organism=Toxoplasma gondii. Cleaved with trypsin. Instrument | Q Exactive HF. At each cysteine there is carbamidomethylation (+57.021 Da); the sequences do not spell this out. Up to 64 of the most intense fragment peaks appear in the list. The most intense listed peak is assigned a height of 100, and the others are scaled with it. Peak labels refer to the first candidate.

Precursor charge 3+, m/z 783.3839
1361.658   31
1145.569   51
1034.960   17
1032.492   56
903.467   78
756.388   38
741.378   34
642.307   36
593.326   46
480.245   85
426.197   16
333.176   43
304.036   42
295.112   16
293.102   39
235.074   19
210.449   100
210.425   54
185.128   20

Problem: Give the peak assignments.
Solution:
- y3 +GEK, 333.18
- y4 +F, 480.25
- y5 +L, 593.33
- y6 +Y, 756.39
- y7 +F, 903.47
- y8 +E, 1032.49
- y9 +L, 1145.57
- y11 +SE, 1361.66
- b2 +LA, 185.13
- b7, 642.31
- b8 +V, 741.38
- internal M(ox)S, 235.07

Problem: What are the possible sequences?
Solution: LADGVADVVM(ox)SELEFYLFGEK, firm, 99%

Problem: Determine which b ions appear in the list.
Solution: b2, b7 and b8.

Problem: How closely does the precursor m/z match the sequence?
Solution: The theoretical m/z is 783.3837, which gives an error of +0.2 ppm.

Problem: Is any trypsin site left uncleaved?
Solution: Count: 0.

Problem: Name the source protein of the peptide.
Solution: Dense granule protein DG32 (TGME49_297880, A0A125YME4), residues 86 to 106.